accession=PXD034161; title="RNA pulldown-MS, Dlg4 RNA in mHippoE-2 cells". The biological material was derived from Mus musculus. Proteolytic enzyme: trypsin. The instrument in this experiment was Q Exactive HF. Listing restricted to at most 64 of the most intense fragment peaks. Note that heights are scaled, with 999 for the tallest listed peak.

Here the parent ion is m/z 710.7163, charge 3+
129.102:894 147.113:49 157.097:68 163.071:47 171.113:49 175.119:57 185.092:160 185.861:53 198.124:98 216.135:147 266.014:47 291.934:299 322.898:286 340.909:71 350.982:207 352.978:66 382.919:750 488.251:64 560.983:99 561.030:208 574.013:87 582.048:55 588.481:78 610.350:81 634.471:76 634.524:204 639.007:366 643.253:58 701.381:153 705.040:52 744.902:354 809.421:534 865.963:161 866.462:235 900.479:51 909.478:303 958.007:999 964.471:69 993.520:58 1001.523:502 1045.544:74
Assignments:
175.119: y1 +R
1045.544: y10
701.381: y13(2+) +LSR
744.902: y14(2+) +S
809.421: y15(2+) +E
865.963: y16(2+) +L
909.478: y17(2+) +S
958.007: y18(2+) +P
639.007: y18(3+)
1001.523: y19(2+) +S
216.135: b2 +KS
157.097: b3(2+) +P
900.479: y17-18(2+)
198.124: b2-18
705.040: precursor-17(3+)
171.113: internal-LG
185.092: internal-SP
866.462: y16(2+) 13C
Call: KSPSLESLSRPPSLGFGNTR
Probability correct: 90%
Modifications: none; Chemical formula: C92H152N28O30; Intensity explained: 53%; Backbone bonds with an ion: 9 of 19; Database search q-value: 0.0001; Organism: Mus musculus; Measured neutral mass: 2129.127 Da; Stretches of unproven order: L8-R10, P11-T19